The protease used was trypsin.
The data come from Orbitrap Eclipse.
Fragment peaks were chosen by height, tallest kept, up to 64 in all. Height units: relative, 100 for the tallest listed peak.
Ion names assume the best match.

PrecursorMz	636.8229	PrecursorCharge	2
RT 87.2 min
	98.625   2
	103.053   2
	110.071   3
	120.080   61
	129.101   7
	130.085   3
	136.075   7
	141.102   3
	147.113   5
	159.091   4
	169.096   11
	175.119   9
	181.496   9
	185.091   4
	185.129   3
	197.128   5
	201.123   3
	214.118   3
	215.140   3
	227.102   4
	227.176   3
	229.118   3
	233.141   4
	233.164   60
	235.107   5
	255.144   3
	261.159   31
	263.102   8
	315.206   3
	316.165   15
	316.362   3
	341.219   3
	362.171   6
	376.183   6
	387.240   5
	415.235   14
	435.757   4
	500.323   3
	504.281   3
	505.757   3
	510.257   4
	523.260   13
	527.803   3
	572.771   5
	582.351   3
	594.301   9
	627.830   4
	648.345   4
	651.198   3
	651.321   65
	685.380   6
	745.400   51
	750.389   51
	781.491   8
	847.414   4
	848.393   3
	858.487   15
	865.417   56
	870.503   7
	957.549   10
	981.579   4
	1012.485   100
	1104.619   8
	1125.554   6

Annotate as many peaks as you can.
y9 1012.485
y6 651.321
imm(F) 120.080
a2 233.164
y8 865.417
b7 750.389
b2 261.159
b4 523.260
y5 594.301
y1 175.119
internal FD 263.102
y10 1125.554
internal FDV 362.171
internal SF 235.107
y8-NH3 848.393

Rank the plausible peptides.
FLFDVGANSFR [secure, 99%]